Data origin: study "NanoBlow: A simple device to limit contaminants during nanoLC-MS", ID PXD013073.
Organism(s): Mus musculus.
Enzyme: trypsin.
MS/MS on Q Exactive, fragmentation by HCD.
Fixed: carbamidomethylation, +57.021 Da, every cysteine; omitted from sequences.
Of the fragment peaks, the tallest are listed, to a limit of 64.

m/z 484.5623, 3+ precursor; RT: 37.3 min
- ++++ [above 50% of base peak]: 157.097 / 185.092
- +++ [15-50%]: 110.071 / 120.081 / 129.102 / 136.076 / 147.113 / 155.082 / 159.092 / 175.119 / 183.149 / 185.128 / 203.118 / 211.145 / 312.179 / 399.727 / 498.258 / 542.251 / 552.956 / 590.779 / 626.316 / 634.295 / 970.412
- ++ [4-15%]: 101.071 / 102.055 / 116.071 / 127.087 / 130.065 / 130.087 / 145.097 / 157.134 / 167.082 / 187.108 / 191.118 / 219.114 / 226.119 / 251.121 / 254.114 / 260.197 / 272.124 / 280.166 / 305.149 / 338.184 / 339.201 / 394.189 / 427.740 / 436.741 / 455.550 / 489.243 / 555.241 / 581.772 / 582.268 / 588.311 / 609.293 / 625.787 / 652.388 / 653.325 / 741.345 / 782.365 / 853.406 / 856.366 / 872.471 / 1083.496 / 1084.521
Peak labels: 175.119 y(1); 312.179 y(2); 498.258 y(3); 626.316 y(4); 741.345 y(5); 856.366 y(6); 970.412 y(7); 1083.496 y(8); 542.251 y(8)++; 590.779 y(9)++; 394.189 y(9)+++; 634.295 y(10)++; 455.550 y(11)+++; 185.092 b(2); 272.124 b(3); 609.293 y(4)-NH3; 305.149 y(4)-NH3++; 581.772 y(9)-H2O++; 582.268 y(9)-NH3++; 625.787 y(10)-NH3++; 167.082 b(2)-H2O; 254.114 b(3)-H2O; 157.097 a(2); 183.149 int. PL-CO; 211.145 int. PL; 555.241 int. PLNDD; 101.071 immonium Q; 110.071 immonium H; 159.092 immonium W
Hits: {"SPSPLNDDQWHR": "very high, 99%"}
Chemical formula: C62H90N20O21; Precursor mass error: +4.2 ppm; Protein's organism: Mus musculus